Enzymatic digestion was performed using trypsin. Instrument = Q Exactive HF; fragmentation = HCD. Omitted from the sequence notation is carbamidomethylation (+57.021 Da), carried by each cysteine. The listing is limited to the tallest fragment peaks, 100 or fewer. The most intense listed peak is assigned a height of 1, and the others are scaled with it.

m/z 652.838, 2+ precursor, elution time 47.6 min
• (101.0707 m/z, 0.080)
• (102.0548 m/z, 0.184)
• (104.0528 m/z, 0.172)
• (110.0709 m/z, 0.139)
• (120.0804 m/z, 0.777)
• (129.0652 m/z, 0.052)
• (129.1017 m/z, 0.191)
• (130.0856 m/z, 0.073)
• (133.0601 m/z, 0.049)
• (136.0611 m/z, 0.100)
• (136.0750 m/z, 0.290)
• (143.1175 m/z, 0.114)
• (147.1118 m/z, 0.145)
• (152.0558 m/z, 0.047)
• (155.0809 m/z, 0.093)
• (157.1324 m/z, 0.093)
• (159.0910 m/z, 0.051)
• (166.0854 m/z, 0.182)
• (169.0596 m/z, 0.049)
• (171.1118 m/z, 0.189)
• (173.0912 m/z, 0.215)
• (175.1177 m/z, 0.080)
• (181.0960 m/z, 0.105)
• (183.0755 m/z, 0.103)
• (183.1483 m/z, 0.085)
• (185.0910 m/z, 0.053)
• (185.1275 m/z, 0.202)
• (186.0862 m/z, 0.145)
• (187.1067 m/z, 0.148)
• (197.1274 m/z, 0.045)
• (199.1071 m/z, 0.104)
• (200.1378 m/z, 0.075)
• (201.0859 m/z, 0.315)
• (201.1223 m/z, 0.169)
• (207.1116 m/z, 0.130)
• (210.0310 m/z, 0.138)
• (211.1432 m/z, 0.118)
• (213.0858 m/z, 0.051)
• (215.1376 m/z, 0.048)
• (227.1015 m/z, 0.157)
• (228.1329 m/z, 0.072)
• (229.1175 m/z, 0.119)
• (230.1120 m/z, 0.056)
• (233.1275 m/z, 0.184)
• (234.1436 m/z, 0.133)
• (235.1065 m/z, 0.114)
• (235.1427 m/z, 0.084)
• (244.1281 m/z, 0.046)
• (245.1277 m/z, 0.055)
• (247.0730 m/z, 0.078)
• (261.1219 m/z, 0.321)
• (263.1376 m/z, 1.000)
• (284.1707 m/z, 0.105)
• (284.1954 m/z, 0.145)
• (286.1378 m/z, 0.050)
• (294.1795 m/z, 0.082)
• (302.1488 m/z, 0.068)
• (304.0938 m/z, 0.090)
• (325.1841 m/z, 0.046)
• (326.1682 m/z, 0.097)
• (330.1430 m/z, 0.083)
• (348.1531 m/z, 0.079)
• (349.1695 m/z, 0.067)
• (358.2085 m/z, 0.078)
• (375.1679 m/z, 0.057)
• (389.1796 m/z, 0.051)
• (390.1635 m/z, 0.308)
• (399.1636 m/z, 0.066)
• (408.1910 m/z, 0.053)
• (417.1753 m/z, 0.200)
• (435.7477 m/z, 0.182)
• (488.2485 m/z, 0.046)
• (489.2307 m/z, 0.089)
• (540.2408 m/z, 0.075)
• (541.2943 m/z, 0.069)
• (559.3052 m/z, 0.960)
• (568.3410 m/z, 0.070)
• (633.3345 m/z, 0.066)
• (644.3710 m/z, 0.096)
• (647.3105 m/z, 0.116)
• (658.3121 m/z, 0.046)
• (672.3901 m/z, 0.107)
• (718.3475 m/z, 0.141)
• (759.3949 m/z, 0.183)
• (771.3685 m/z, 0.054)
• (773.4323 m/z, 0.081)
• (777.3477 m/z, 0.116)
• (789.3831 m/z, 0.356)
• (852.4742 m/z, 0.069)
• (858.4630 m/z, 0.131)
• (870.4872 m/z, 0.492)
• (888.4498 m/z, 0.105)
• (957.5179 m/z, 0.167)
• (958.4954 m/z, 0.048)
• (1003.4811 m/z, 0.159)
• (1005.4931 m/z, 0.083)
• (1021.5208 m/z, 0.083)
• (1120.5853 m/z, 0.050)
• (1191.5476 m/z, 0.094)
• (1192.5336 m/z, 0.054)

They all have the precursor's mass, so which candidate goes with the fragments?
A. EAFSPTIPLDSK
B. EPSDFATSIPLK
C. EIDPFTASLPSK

Final answer: A, EAFSPTIPLDSK. Matches (b and y ions) = 11 for A, 2 for B and 2 for C.

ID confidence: 0.99
Matched peaks:
102.0548  a1
120.0804  Imm-F
129.1017  y1-H2O
130.0856  y1-NH3
147.1118  y1
173.0912  a2
183.0755  b2-H2O
201.0859  b2
234.1436  y2
286.1378  int SPT
326.1682  int PLD
330.1430  b3-H2O
348.1531  b3
349.1695  y3
417.1753  b4-H2O
435.7477  y8++
541.2943  y5-H2O
559.3052  y5
672.3901  y6
773.4323  y7
852.4742  y8-H2O
870.4872  y8
957.5179  y9